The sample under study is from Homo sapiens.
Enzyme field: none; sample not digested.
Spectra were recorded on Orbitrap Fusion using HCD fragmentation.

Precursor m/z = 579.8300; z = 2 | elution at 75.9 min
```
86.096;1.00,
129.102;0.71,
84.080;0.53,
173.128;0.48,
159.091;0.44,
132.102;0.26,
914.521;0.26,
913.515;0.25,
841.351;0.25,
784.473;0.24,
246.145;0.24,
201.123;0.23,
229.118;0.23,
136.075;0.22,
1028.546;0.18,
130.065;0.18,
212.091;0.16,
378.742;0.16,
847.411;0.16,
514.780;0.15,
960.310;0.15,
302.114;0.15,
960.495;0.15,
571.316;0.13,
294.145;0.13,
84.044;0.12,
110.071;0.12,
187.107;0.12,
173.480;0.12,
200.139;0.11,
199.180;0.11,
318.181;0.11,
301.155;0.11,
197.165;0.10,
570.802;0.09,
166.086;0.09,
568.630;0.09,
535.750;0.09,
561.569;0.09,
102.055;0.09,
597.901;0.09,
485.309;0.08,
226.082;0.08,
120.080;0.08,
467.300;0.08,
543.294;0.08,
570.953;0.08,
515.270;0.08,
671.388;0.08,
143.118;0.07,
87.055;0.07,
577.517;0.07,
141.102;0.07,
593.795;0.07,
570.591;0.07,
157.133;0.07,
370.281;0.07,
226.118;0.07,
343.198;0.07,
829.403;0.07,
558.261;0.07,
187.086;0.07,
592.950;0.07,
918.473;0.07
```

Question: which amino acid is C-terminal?
That is leucine or isoleucine (L/I).

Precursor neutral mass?
1157.645 Da [(m/z − 1.00728) × 2].

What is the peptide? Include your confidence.
1) KLKDWIENL, probability 99%

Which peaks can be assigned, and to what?
84.044 (Imm-E-H2O); 84.080 (Imm-K-NH3); 86.096 (Imm-L/I); 87.055 (Imm-N); 102.055 (Imm-E); 132.102 (y1+); 159.091 (Imm-W); 229.118 (y2-NH3+); 246.145 (y2+); 370.281 (b3+); 467.300 (b4-H2O+); 485.309 (b4+); 543.294 (LKDW internal); 571.316 (p-NH3++); 671.388 (b5+); 784.473 (b6+); 913.515 (b7+); 914.521 (b7+ isotope)

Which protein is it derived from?
Cholesterol transporter ABCA5 (ABCA5, Q8WWZ7), residues 1533 to 1541.